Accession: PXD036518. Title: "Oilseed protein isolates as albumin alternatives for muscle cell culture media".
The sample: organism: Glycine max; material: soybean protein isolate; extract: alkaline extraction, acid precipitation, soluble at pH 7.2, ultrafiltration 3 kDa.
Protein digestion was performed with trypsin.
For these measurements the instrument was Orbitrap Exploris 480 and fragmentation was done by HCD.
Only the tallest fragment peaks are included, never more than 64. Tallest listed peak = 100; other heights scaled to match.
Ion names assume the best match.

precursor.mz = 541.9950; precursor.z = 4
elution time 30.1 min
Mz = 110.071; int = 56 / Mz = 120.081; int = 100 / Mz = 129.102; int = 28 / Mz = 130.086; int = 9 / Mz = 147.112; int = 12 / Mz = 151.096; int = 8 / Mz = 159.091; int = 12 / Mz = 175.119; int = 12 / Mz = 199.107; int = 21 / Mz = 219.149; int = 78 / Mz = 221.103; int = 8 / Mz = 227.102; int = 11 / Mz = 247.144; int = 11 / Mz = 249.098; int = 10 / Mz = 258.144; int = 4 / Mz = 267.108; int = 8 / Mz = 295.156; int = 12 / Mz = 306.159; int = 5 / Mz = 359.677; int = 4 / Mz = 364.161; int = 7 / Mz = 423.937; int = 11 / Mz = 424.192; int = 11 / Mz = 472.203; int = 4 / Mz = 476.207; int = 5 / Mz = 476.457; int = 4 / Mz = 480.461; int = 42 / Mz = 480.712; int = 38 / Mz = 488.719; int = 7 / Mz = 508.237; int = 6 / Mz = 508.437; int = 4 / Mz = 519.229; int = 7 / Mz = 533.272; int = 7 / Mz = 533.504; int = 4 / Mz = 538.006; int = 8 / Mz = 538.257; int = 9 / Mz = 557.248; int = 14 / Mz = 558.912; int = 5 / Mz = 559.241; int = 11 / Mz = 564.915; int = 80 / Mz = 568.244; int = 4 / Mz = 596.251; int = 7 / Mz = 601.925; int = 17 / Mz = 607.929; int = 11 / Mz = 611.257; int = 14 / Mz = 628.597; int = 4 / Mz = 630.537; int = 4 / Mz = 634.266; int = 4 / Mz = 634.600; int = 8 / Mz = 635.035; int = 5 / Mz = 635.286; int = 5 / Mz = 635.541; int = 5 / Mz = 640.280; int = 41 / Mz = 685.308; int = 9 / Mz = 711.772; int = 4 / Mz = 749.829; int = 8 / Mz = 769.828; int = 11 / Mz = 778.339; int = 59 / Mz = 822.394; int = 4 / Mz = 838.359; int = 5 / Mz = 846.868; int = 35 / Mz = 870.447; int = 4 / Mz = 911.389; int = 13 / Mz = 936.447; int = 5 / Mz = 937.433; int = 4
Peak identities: 175.12 [y1], 295.16 [y4^2+], 359.68 [y5^2+], 488.72 [y7^2+], 557.25 [y8^2+], 685.31 [y10^2+], 749.83 [y11^2+], 778.34 [y12^2+], 519.23 [y12^3+], 846.87 [y13^2+], 564.92 [y13^3+], 911.39 [y14^2+], 607.93 [y14^3+], 640.28 [y15^3+], 480.46 [y15^4+], 247.14 [b2], 769.83 [y12-17^2+], 838.36 [y13-17^2+], 219.15 [a2], 199.11 [internal PE-28], 227.10 [internal PE], 249.10 [internal EH-18], 267.11 [internal EH], 364.16 [internal PEH], 110.07 [immonium H], 120.08 [immonium F], 480.71 [y15^4+ iso1]
Sequence: FVPEHGEQQHEEEERER, 99%
Molecular formula: C90H133N29O34 | Calculated monoisotopic mass: 2163.9570 Da | Precursor error: -2.8 ppm | Intensity explained: 72% | Backbone bonds with an ion: 11 of 16 | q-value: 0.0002 | Protein: Cupin type-1 domain-containing protein (GLYMA_10G246500, A0A0R0HYM3) | Protein positions: 57-73 | Protein's organism: Glycine max | Measured neutral mass: 2163.951 Da | Residues the ladder does not order: F1-V2, E14-E16